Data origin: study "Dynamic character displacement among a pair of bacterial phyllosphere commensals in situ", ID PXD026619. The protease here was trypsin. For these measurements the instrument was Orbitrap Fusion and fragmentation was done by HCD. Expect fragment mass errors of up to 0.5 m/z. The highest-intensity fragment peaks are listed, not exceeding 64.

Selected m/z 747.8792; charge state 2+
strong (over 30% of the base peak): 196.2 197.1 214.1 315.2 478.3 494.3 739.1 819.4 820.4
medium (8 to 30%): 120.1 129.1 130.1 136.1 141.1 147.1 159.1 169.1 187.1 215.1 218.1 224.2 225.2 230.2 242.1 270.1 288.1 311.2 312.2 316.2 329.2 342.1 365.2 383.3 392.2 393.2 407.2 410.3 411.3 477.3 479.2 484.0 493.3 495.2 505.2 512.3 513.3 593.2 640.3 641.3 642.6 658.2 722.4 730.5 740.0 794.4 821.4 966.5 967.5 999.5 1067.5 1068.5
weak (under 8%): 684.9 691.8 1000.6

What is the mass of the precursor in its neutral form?
Multiplying (m/z − 1.00728) by 2 gives a neutral mass of 1493.744 Da.

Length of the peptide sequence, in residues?
It contains 13 residues.

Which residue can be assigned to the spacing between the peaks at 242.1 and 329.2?
A difference of 87.1 is observed; it matches serine (S), residue mass 87.0.

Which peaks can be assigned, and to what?
immonium F at 120.1 | y1-18 at 129.1 | immonium Y at 136.1 | y1 at 147.1 | a2 at 214.1 | y2 at 218.1 | b2-18 at 224.2 | b2 at 242.1 | b3-18 at 311.2 | y3 at 315.2 | b3 at 329.2 | b4-18 or y7^2 at 410.3 | y4 at 478.3 | y4+i at 479.2 | b5-17 at 512.3 | b5-17+i at 513.3 | y5 at 593.2 | y6 at 722.4 | precursor-18^2 at 739.1 | y7 at 819.4 | y7+i at 820.4 | y8 at 966.5 | y8+i at 967.5 | b9-18 at 999.5 | y9 at 1067.5

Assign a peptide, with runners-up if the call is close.
QISVTFPEDYPAK (0.99)

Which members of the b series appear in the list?
b2 and b3.

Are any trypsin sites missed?
The peptide contains none.